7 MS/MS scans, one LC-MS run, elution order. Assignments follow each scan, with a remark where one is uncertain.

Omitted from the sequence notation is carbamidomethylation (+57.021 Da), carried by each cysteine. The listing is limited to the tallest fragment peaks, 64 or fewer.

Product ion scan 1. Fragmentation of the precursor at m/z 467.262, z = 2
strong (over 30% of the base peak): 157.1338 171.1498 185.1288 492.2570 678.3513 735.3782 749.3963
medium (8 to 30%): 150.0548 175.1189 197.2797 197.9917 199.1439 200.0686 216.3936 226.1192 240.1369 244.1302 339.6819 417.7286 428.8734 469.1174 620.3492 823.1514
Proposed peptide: VVDKPGYR (prob. 95%)
Elemental formula: C42H68N12O12
Theoretical neutral mass: 932.5080 Da
Species: Aquifex aeolicus
Peak assignments: a2 at 171.15; y1 at 175.12; b2 at 199.14; internal DK at 244.13; y7++ at 417.73; y4 at 492.26; y5 at 620.35; y6 at 735.38

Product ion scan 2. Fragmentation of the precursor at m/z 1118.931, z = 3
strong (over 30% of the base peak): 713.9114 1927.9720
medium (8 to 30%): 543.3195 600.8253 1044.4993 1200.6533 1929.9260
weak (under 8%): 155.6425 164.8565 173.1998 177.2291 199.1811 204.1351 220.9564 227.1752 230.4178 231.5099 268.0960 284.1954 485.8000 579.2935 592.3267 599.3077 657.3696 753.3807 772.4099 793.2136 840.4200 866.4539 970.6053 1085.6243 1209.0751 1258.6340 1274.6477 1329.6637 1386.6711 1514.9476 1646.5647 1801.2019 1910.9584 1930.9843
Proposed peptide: no confident match

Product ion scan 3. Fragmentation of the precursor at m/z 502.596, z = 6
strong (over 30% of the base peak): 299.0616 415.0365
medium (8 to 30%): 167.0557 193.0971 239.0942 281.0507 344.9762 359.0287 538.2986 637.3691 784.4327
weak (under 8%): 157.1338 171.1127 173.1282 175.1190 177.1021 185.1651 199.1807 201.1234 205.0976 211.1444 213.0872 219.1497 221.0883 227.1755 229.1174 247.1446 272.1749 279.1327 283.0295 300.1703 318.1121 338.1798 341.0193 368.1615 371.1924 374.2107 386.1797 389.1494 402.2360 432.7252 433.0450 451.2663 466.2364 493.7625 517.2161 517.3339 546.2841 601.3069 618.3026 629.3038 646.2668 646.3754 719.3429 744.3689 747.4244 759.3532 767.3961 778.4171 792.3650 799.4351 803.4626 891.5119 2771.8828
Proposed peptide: unknown

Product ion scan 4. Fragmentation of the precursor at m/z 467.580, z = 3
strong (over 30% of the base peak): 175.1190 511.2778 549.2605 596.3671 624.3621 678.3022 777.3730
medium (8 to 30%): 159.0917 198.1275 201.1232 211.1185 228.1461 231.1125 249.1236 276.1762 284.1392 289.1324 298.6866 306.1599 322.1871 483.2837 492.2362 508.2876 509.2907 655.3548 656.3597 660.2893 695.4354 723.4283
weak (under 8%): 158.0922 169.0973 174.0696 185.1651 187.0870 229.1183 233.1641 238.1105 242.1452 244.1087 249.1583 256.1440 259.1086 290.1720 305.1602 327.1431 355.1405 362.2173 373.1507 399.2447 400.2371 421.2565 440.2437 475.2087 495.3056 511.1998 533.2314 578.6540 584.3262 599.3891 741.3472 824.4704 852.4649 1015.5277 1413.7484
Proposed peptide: not identified

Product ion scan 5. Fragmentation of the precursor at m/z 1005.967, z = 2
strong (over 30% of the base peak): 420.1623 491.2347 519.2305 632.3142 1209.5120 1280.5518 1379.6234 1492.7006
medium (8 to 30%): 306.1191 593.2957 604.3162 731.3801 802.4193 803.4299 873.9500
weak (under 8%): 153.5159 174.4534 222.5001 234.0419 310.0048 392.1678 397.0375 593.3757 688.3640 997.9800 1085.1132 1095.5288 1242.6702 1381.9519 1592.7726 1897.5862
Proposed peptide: none found

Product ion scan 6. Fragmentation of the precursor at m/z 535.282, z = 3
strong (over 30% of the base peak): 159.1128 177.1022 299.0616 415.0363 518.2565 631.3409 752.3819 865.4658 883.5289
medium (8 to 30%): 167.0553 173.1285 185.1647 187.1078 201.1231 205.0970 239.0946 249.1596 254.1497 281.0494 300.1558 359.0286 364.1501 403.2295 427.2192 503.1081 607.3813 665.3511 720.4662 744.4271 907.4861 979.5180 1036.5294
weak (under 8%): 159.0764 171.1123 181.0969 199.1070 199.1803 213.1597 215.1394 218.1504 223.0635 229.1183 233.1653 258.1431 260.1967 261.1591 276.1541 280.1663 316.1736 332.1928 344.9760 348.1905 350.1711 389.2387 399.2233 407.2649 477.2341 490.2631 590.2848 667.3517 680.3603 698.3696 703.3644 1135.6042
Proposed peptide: no reliable match

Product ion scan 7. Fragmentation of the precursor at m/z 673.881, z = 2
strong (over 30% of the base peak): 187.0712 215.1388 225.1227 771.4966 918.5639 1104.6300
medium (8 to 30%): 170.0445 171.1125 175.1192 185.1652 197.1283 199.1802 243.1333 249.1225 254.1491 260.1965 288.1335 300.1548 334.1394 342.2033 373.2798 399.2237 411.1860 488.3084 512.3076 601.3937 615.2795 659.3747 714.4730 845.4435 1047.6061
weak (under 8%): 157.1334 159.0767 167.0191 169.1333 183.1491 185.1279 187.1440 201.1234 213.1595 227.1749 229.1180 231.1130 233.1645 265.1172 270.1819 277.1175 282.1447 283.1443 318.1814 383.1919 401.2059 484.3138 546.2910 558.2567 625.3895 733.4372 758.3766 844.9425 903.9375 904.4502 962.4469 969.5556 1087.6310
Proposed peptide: ELGEFGLIDLIK (prob. 99%)
Elemental formula: C63H103N13O19
Theoretical neutral mass: 1345.7493 Da
Species: Aquifex aeolicus
Peak assignments: internal GE-CO at 159.08; internal LG at 171.11; internal GE at 187.07; internal LI-CO at 199.18; internal ID-CO at 201.12; a2 at 215.14; b2-H2O at 225.12; internal LI at 227.17; internal ID at 229.12; b2 at 243.13; internal EF-CO at 249.12; y2 at 260.20; internal EF at 277.12; b3-H2O at 282.14; b3 at 300.15; internal FGL at 318.18; internal GEF at 334.14; internal LID at 342.20; y3 at 373.28; internal GLID at 399.22; b4-H2O at 411.19; y4 at 488.31; b5-H2O at 558.26; y5 at 601.39; b6-H2O at 615.28; y6 at 714.47; y7 at 771.50; y8 at 918.56; y9 at 1047.61; y10 at 1104.63

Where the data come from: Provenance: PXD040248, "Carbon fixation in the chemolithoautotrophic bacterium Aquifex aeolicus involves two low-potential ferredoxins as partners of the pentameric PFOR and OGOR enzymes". Taxon: Aquifex aeolicus. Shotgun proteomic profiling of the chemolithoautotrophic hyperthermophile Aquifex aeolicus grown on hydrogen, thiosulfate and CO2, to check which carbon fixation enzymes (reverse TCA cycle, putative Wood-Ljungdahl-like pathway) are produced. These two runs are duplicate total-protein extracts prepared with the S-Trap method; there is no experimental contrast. The sample was digested using trypsin. Instrument = Q Exactive; fragmentation = HCD.